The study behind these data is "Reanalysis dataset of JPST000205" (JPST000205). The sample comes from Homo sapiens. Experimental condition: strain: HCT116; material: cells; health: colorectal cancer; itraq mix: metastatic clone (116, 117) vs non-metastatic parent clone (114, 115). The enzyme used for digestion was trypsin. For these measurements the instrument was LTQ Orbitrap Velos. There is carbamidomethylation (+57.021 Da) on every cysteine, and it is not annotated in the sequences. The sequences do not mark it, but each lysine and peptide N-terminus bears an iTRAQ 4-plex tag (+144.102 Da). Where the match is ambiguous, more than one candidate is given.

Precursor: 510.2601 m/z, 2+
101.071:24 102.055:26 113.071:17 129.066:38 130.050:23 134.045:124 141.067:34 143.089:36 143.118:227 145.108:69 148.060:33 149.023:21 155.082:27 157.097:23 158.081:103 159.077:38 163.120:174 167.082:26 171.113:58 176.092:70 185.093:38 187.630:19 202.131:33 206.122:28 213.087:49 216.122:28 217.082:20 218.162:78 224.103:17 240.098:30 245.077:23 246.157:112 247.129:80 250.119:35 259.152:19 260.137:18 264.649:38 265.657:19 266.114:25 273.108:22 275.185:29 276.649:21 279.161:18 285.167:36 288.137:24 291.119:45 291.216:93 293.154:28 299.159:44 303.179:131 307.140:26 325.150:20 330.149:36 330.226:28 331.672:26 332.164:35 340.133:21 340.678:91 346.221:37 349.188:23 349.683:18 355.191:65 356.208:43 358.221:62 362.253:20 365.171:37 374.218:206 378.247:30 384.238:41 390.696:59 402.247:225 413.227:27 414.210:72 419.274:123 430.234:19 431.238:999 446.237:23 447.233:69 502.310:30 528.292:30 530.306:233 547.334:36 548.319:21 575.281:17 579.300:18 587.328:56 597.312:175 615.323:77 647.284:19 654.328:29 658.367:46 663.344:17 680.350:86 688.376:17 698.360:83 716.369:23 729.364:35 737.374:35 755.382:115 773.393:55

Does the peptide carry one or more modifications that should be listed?
The answer is no.

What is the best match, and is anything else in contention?
TQGPSTGLD
Probability correct: 99%

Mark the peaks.
101.071 imm Q
134.045 y1
145.108 cleaved tag
218.162 a1
246.157 b1
247.129 y2
346.221 a2
356.208 b2-H2O
374.218 b2
413.227 b3-H2O
414.210 b3-NH3
431.238 b3
528.292 b4
587.328 a5
597.312 b5-H2O
615.323 b5
688.376 a6
698.360 b6-H2O
716.369 b6
755.382 b7-H2O
773.393 b7

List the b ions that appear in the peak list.
b1, b2, b3, b4, b5, b6 and b7.

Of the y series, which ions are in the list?
y1 and y2.